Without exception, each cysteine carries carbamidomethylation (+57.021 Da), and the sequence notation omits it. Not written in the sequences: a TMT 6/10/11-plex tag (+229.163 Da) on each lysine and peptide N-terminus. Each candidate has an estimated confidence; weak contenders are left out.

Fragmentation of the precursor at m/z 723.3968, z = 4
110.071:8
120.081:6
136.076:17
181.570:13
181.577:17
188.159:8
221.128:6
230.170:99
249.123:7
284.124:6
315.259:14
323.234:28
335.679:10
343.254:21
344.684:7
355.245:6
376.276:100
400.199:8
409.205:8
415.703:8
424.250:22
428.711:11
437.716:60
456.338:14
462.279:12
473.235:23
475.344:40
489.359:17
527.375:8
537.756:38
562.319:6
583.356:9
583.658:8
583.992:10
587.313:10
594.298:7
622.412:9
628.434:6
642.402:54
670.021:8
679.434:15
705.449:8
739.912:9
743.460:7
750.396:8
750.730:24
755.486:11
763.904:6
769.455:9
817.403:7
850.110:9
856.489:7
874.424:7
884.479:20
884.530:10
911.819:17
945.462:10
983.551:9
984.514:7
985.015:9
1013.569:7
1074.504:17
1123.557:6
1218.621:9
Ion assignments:
y1 +K	376.276
y2 +L	489.359
y3^2+ +R	323.234
y5^2+ +YD	462.279
y7^2+ +AE	562.319
y10^2+ +NLQ	739.912
y12^3+ +NR	583.658
y16^3+	750.396
y19^3+ +LAD	850.110
b1 +I	343.254
b2 +L	456.338
b3 +A	527.375
b4 +D	642.402
b5 +L	755.486
b6 +E	884.530
b7 +E	1013.569
b11^2+	763.904
b13^2+ +LQ	884.479
b15^2+ +AE	984.514
b17^2+ +YD	1123.557
y3-NH3	628.434
y4-NH3	743.460
a1	315.259
immonium Y	136.076
whole tag	230.170
y12^3+ isotope	583.992
b15^2+ isotope	985.015
Putative IDs:
1. ILADLEEENRNLQAEYDRLK (confidence 99%)
Elemental formula: C120[13C]8H210N32[15N]2O41 | Error: -0.7 ppm | Share of listed intensity explained: 52% | Bonds covered: 15 of 19 | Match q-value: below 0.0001 | Protein's organism: Mus musculus | Measured neutral mass: 2889.558 Da

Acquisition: The origin of the sample is Mus musculus. Experimental condition: strain: C57BL/6J background; material: hippocampus; time: postnatal day 20; extract: total proteome (phospho-enrichment flow-through), high-pH reversed-phase fraction; tmt mix: 5 control and 5 Ndr1/2 double knockout hippocampi; fraction: high-pH fraction 4. The proteins had been digested by trypsin. MS2 spectra: HCD, acquired on Orbitrap Eclipse.